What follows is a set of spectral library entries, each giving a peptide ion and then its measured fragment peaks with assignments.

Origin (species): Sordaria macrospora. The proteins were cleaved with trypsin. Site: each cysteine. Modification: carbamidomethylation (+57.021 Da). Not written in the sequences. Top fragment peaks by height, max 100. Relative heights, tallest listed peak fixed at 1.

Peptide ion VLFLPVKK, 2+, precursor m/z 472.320
70.066 ... 0.260 [imm(P)]; 72.081 ... 1.000 [imm(V)]; 74.060 ... 0.024; 84.045 ... 0.047
84.081 ... 0.050 [imm(K-NH3)]; 86.097 ... 0.717 [imm(L/I)]; 101.071 ... 0.027; 102.055 ... 0.023
110.072 ... 0.043; 120.081 ... 0.200 [imm(F)]; 129.102 ... 0.200 [y(1)-H2O]; 130.086 ... 0.034 [y(1)-NH3]
134.045 ... 0.057; 136.075 ... 0.112; 143.118 ... 0.010; 147.113 ... 0.062 [y(1)]
155.081 ... 0.032; 157.134 ... 0.063; 158.092 ... 0.017; 169.133 ... 0.069 [int. PV-CO]
173.128 ... 0.014; 175.119 ... 0.085; 185.165 ... 0.960 [a(2)]; 186.091 ... 0.012
197.128 ... 0.101 [int. PV]; 197.724 ... 0.022; 211.142 ... 0.014 [int. LP]; 213.087 ... 0.012
213.123 ... 0.019; 213.159 ... 0.392 [b(2)]; 225.098 ... 0.029; 228.170 ... 0.033 [int. VK]
231.113 ... 0.182; 233.165 ... 0.168 [int. LF-CO]; 234.143 ... 0.016; 237.134 ... 0.011
240.134 ... 0.012; 242.149 ... 0.022; 244.652 ... 0.034; 245.124 ... 0.025
249.123 ... 0.143; 253.658 ... 0.137; 257.197 ... 0.035 [y(2)-H2O]; 259.108 ... 0.016
261.160 ... 0.121 [int. LF]; 262.151 ... 0.011; 265.128 ... 0.013; 275.207 ... 0.143 [y(2)]
284.198 ... 0.010 [y(5)-NH3++]; 288.204 ... 0.012; 315.206 ... 0.036; 325.222 ... 0.208 [int. PVK]
334.184 ... 0.056; 343.234 ... 0.018; 352.161 ... 0.037; 356.701 ... 0.011
357.206 ... 0.054; 359.168 ... 0.020; 359.240 ... 0.016; 360.228 ... 0.102 [b(3)]
361.180 ... 0.017; 365.710 ... 0.065; 366.209 ... 0.260; 384.187 ... 0.042
401.215 ... 0.012; 403.209 ... 0.011; 418.242 ... 0.222; 421.217 ... 0.036
422.786 ... 0.064 [y(7)++]; 430.277 ... 0.046; 438.307 ... 0.011 [int. LPVK]; 453.209 ... 0.012
453.316 ... 0.017 [y(4)-H2O]; 457.278 ... 0.013 [int. FLPV]; 476.206 ... 0.012; 506.308 ... 0.016
516.291 ... 0.028; 531.325 ... 0.170; 534.313 ... 0.010; 536.248 ... 0.011
541.312 ... 0.015; 577.340 ... 0.014; 584.412 ... 0.176 [y(5)]; 589.297 ... 0.013
616.345 ... 0.011; 630.383 ... 0.010; 633.349 ... 0.030; 634.362 ... 0.070
667.336 ... 0.035; 679.312 ... 0.013; 684.329 ... 0.037; 730.406 ... 0.043
731.487 ... 0.570 [y(6)]; 759.394 ... 0.024; 767.369 ... 0.030; 778.348 ... 0.019
785.370 ... 0.037; 844.567 ... 0.098 [y(7)]; 884.434 ... 0.014; 995.536 ... 0.018
Est. probability: 0.95

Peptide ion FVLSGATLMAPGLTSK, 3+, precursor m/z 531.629
120.078 ... 0.427 [imm(F)]; 120.950 ... 0.015; 126.452 ... 0.026; 126.470 ... 0.021
129.102 ... 0.099 [y(1)-H2O]; 134.045 ... 0.015; 136.075 ... 0.042; 143.081 ... 0.018
147.113 ... 0.026 [y(1)]; 148.476 ... 0.017; 149.023 ... 0.032; 155.081 ... 0.095 [int. PG]
169.096 ... 0.018 [int. AP]; 175.090 ... 0.039 [int. MA-CO]; 175.118 ... 0.018; 187.145 ... 0.019 [int. TL-CO]
197.127 ... 0.024 [int. TL-H2O]; 198.478 ... 0.032; 198.497 ... 0.019; 201.124 ... 0.039 [int. LS]
203.085 ... 0.023 [int. MA]; 215.138 ... 0.017 [int. TL]; 217.136 ... 0.022 [int. LM-CO]; 219.149 ... 0.348 [a(2)]
234.144 ... 0.030 [y(2)]; 245.132 ... 0.029 [int. LM]; 247.145 ... 0.151 [b(2)]; 258.089 ... 0.026
268.165 ... 0.102 [int. PGL]; 299.135 ... 0.089; 301.680 ... 0.094 [y(6)++]; 301.838 ... 0.023
332.759 ... 0.017; 335.193 ... 0.128 [y(3)]; 351.201 ... 0.048; 357.156 ... 0.030 [int. MAPG]
360.228 ... 0.039 [b(3)]; 369.214 ... 0.031 [int. PGLT]; 412.218 ... 0.047; 443.264 ... 0.038
448.275 ... 0.038 [y(4)]; 456.239 ... 0.057; 474.251 ... 0.033; 505.296 ... 0.156 [y(5)]
525.296 ... 0.023; 527.265 ... 0.021; 575.309 ... 0.021 [b(6)]; 584.336 ... 0.093 [y(6)-H2O]
602.349 ... 1.000 [y(6)]; 658.353 ... 0.150 [b(7)-H2O]; 673.388 ... 0.387 [y(7)]; 674.378 ... 0.028
676.360 ... 0.033 [b(7)]; 753.424 ... 0.024; 771.433 ... 0.093 [b(8)-H2O]; 804.425 ... 0.304 [y(8)]
816.395 ... 0.030; 917.491 ... 0.045; 1172.275 ... 0.034
Est. probability: 0.99

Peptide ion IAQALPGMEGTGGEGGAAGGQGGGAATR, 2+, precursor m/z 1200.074
175.119 ... 0.016 [y(1)]; 185.128 ... 0.042 [b(2)]; 197.068 ... 0.014; 200.103 ... 0.047 [int. AQ]
253.192 ... 0.017; 271.140 ... 0.078 [int. AQA]; 276.166 ... 0.016 [y(2)]; 298.212 ... 0.056
299.135 ... 0.016; 313.186 ... 0.137 [b(3)]; 339.202 ... 0.022 [int. ALPG]; 347.204 ... 0.016 [y(3)]
356.228 ... 0.048 [a(4)]; 367.198 ... 0.015 [b(4)-NH3]; 369.249 ... 0.037; 381.248 ... 0.035
384.223 ... 0.229 [b(4)]; 386.276 ... 0.011; 409.247 ... 0.025; 415.167 ... 0.024 [int. PGME]
452.286 ... 0.042; 469.312 ... 0.057 [a(5)]; 479.301 ... 0.010 [b(5)-H2O]; 480.284 ... 0.014 [b(5)-NH3]
497.309 ... 0.064 [b(5)]; 532.281 ... 0.016 [y(6)]; 589.304 ... 0.040 [y(7)]; 774.388 ... 0.016 [y(9)]
816.317 ... 0.011; 831.406 ... 0.077 [y(10)]; 902.443 ... 0.040 [y(11)]; 943.420 ... 0.028 [y(23)-NH3++]
973.472 ... 0.012 [y(12)]; 1008.966 ... 0.033; 1030.495 ... 0.023 [y(13)]; 1087.522 ... 0.104 [y(14)]
1216.544 ... 0.027; 1273.579 ... 0.049 [y(16)]; 1330.608 ... 0.076 [y(17)]; 1431.656 ... 0.022 [y(18)]
1488.684 ... 0.119 [y(19)]; 1617.716 ... 0.025 [y(20)]; 1618.731 ... 0.057; 1749.738 ... 0.018
1806.800 ... 0.035; 1884.816 ... 0.037 [y(23)-H2O]; 1885.758 ... 0.013; 1901.866 ... 0.185
1902.828 ... 1.000 [y(23)]; 1903.744 ... 0.060; 2015.871 ... 0.025
Est. probability: 0.99

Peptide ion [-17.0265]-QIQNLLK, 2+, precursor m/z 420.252
69.070 ... 0.016; 72.081 ... 0.033; 72.089 ... 0.013; 84.045 ... 0.178 [a(1)]
84.081 ... 0.095 [imm(K-NH3)]; 85.102 ... 0.025; 86.097 ... 0.386 [imm(L/I)]; 101.071 ... 0.327 [imm(Q)]
120.081 ... 0.023; 126.424 ... 0.012; 126.447 ... 0.014; 126.465 ... 0.011
129.066 ... 0.139; 129.102 ... 0.159 [y(1)-H2O]; 130.086 ... 0.256 [y(1)-NH3]; 139.124 ... 0.076
141.164 ... 0.081; 147.113 ... 0.442 [y(1)]; 149.023 ... 0.068; 169.133 ... 0.013
185.164 ... 0.010; 197.128 ... 1.000 [a(2)]; 198.087 ... 0.018; 200.139 ... 0.037 [int. NL-CO]
225.099 ... 0.018; 225.123 ... 0.150 [b(2)]; 226.082 ... 0.039; 228.134 ... 0.076 [int. NL]
242.150 ... 0.030 [int. IQ]; 242.185 ... 0.034 [y(2)-H2O]; 243.109 ... 0.111 [int. QN]; 260.197 ... 0.297 [y(2)]
270.181 ... 0.013; 299.190 ... 0.074; 311.170 ... 0.043; 338.181 ... 0.013
339.168 ... 0.069; 341.218 ... 0.051 [int. NLL]; 349.182 ... 0.028; 349.709 ... 0.011
353.182 ... 0.187 [b(3)]; 354.700 ... 0.016; 356.192 ... 0.031 [int. IQN]; 363.708 ... 0.014
367.195 ... 0.013; 373.281 ... 0.105 [y(3)]; 407.228 ... 0.015; 422.203 ... 0.061
424.253 ... 0.012; 425.168 ... 0.019; 439.230 ... 0.040 [a(4)]; 467.222 ... 0.098 [b(4)]
468.211 ... 0.010; 470.298 ... 0.044 [y(4)-NH3]; 487.324 ... 0.244 [y(4)]; 580.308 ... 0.078 [b(5)]
581.326 ... 0.028; 597.374 ... 0.021; 598.352 ... 0.200 [y(5)-NH3]; 615.384 ... 0.115 [y(5)]
626.343 ... 0.022; 708.926 ... 0.012
Est. probability: 0.99

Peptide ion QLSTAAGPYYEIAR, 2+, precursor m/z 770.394
126.462 ... 0.020; 126.482 ... 0.012; 129.066 ... 0.034 [int. AG]; 141.065 ... 0.015
143.081 ... 0.015 [int. AA]; 153.065 ... 0.028; 169.133 ... 0.019; 171.076 ... 0.038
173.092 ... 0.010 [int. TA]; 175.118 ... 0.070 [y(1)]; 196.144 ... 0.171; 197.128 ... 0.177
214.154 ... 0.344 [a(2)]; 224.139 ... 0.103 [b(2)-H2O]; 225.123 ... 0.060 [b(2)-NH3]; 229.130 ... 0.010 [y(2)-NH3]
242.112 ... 0.047 [int. STA-H2O]; 242.149 ... 0.177 [b(2)]; 246.155 ... 0.045 [y(2)]; 260.124 ... 0.012 [int. STA]
295.358 ... 0.011; 301.790 ... 0.025; 301.832 ... 0.042; 311.170 ... 0.050 [b(3)-H2O]
312.153 ... 0.057 [b(3)-NH3]; 329.181 ... 0.054 [b(3)]; 351.163 ... 0.011; 359.240 ... 0.059 [y(3)]
369.176 ... 0.013; 376.196 ... 0.017; 377.180 ... 0.140; 388.186 ... 0.010
394.207 ... 0.031; 395.192 ... 0.195; 412.220 ... 0.046 [b(4)-H2O]; 413.202 ... 0.043 [b(4)-NH3]
420.223 ... 0.022; 438.233 ... 0.013; 448.214 ... 0.036; 455.259 ... 0.016
456.241 ... 0.049; 465.244 ... 0.036; 466.229 ... 0.158; 483.257 ... 0.064 [b(5)-H2O]
488.280 ... 0.048 [y(4)]; 536.285 ... 0.014; 553.228 ... 0.012 [int. PYYE]; 554.289 ... 0.038 [b(6)-H2O]
555.276 ... 0.015 [b(6)-NH3]; 593.303 ... 0.015; 611.309 ... 0.040 [b(7)-H2O]; 651.347 ... 0.078 [y(5)]
739.336 ... 0.021; 743.374 ... 0.011; 752.376 ... 0.013; 761.383 ... 0.151 [prec-H2O++]
774.193 ... 0.013; 814.402 ... 0.024 [y(6)]; 865.407 ... 0.011; 871.444 ... 0.013
911.461 ... 0.451 [y(7)]; 951.445 ... 0.020 [y(8)-NH3]; 967.470 ... 0.089; 968.481 ... 1.000 [y(8)]
1022.480 ... 0.017 [y(9)-NH3]; 1039.519 ... 0.912 [y(9)]; 1097.090 ... 0.016; 1110.557 ... 0.378 [y(10)]
1211.606 ... 0.260 [y(11)]; 1262.614 ... 0.023; 1280.608 ... 0.024; 1298.637 ... 0.872 [y(12)]
1411.700 ... 0.029
Est. probability: 0.99